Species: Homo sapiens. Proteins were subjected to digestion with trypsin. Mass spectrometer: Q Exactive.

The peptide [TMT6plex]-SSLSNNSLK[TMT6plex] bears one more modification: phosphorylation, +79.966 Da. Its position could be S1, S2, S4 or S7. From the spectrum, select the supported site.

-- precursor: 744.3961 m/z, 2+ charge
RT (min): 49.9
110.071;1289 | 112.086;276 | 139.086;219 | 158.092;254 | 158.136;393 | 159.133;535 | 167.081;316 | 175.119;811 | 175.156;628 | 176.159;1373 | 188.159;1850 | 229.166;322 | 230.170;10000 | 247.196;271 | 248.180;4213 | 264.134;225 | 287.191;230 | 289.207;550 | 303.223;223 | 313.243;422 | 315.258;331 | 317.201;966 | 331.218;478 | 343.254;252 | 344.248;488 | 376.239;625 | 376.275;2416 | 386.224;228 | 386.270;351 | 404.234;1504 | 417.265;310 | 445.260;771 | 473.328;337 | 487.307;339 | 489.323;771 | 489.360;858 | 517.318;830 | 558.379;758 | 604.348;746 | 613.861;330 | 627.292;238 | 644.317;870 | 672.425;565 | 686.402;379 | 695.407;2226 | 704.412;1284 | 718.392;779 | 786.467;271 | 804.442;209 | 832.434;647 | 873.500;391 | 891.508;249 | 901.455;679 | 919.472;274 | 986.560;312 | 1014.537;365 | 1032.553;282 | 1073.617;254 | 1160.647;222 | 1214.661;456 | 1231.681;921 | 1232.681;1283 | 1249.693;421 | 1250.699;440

The ion evidence from b4 at 604.348, b5 at 718.392 and b6 at 832.434 matches a modified S7 and not a modification on S4. b2 at 404.234, b3 at 517.318 and b5 at 718.392 will fit S7 but will not fit S2. Putting the modification on S7 matches b1 at 317.201, b2 at 404.234 and b3 at 517.318; putting it on S1 does not. The modification is located at S7, i.e. [TMT6plex]-SSLSNNS[Phospho]LK[TMT6plex].

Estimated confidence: 0.99
Identified fragments: 376.28: y1, 489.36: y2, 317.20: b1, 404.23: b2, 517.32: b3, 604.35: b4, 718.39: b5, 832.43: b6, 558.38: y3-H3PO4, 672.43: y4-H3PO4, 786.47: y5-H3PO4, 873.50: y6-H3PO4, 1073.62: y8-H3PO4, 386.22: b2-H2O, 901.46: b7-H3PO4, 1014.54: b8-H3PO4, 289.21: a1, 376.24: a2, 489.32: a3, 804.44: a6, 695.41: parent-H3PO4++, 230.17: intact tag